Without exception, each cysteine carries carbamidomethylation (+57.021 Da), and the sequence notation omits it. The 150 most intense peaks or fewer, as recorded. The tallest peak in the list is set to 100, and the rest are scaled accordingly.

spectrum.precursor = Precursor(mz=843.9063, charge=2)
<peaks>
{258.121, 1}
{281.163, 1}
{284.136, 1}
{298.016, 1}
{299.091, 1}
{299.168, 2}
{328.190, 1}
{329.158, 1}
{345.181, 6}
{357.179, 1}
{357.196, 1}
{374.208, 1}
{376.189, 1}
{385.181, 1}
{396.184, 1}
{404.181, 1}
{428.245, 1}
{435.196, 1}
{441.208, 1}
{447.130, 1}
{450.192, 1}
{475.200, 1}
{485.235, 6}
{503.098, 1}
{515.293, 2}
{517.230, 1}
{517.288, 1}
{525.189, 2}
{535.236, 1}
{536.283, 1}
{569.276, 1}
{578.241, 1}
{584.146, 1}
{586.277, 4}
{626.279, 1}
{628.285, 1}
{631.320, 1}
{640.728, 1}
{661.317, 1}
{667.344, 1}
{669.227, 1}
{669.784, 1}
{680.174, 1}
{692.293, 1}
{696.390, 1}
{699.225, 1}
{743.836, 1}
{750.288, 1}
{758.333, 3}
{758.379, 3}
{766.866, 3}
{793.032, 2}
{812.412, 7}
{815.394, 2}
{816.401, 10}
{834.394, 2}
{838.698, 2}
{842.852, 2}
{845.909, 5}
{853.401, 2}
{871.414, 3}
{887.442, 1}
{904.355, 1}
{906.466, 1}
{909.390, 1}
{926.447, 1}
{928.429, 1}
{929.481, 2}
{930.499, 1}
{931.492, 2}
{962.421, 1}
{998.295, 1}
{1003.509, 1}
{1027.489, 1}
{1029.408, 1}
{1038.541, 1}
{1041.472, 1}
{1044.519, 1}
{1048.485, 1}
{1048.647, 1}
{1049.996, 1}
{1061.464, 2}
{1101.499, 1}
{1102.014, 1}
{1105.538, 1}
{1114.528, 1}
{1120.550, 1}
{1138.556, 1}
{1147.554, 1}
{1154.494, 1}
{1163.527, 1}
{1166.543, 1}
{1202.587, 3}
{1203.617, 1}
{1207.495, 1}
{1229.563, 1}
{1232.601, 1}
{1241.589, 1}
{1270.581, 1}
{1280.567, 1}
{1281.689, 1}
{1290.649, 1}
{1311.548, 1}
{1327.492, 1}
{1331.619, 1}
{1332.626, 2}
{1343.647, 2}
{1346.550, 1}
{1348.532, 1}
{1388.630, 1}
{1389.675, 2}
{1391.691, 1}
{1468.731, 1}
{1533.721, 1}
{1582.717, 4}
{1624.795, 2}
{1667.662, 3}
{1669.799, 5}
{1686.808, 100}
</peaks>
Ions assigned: y3 at 345.18, y5 at 515.29, y8 at 816.40, y9 at 929.48, y10 at 1044.52, y12 at 1202.59, y13 at 1331.62, y14 at 1388.63, y16++ at 815.39, b3 at 299.17, b5 at 485.24, b6 at 586.28, b8 at 758.33, b9 at 871.41, b10 at 928.43, b13 at 1229.56, y10-NH3 at 1027.49, b3-H2O at 281.16, b7-NH3 at 626.28, b9-H2O at 853.40, b12-H2O at 1154.49, b12-NH3++ at 578.24, parent at 1686.81
ID: GP(+15.99)KGETGDIGPM(+15.99)GLP(+15.99)GR, weak, 60%; else GP(+15.99)KGETGDIGP(+15.99)MGLP(+15.99)GR, very weak, 15%
These differ only in where the modification sits.
Neutral mass: 1685.798 Da

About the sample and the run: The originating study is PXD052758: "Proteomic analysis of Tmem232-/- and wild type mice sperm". The sample was taken from Mus musculus. Cleavage enzyme: trypsin. Instrument | timsTOF Pro. The peak lists were processed by MaxQuant, which moves fragments of known charge to their 1+ m/z.